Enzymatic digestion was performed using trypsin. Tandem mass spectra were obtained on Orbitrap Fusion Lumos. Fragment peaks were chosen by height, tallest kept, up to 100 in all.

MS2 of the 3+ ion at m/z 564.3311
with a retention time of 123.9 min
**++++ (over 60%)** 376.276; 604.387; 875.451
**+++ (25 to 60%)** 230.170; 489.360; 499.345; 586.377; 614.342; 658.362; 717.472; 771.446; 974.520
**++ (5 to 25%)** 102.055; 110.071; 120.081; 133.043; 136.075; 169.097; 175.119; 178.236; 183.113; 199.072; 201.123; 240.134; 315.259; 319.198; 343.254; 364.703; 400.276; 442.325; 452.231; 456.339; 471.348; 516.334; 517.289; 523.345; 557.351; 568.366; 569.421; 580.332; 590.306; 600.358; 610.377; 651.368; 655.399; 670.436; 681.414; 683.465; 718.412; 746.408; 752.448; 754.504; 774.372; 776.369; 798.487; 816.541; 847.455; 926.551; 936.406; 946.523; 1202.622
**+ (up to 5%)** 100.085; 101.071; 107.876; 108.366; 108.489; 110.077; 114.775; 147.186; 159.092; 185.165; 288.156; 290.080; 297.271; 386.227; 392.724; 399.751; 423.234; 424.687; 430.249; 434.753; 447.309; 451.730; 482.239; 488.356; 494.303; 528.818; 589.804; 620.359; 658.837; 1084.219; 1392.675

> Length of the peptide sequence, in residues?
Its length is 11 residues.

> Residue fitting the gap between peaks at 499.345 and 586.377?
They sit 87.032 apart, and that matches serine (S) (residue mass 87.032).

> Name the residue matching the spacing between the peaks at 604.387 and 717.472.
Observed difference: 113.085. Matching residue: leucine or isoleucine (L/I). Residue mass: 113.084.

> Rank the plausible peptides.
- (tmt)-LGVSC(cam)EVIDLK(tmt) - secure

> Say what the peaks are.
376.276 is y1, 489.360 is y2, 604.387 is y3, 717.472 is y4, 816.541 is y5, 343.254 is b1, 400.276 is b2, 499.345 is b3, 586.377 is b4, 746.408 is b5, 875.451 is b6, 974.520 is b7, 1202.622 is b9, 568.366 is b4-H2O, 315.259 is a1, 471.348 is a3, 718.412 is a5, 847.455 is a6, 946.523 is a7, 290.080 is internal C(cam)E, 102.055 is imm E, 133.043 is imm C(cam), 230.170 is intact tag

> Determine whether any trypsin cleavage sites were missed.
No missed sites.

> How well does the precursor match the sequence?
The calculated m/z comes out at 564.3320, for an error of -1.5 ppm.

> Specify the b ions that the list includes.
b1, b2, b3, b4, b5, b6, b7 and b9.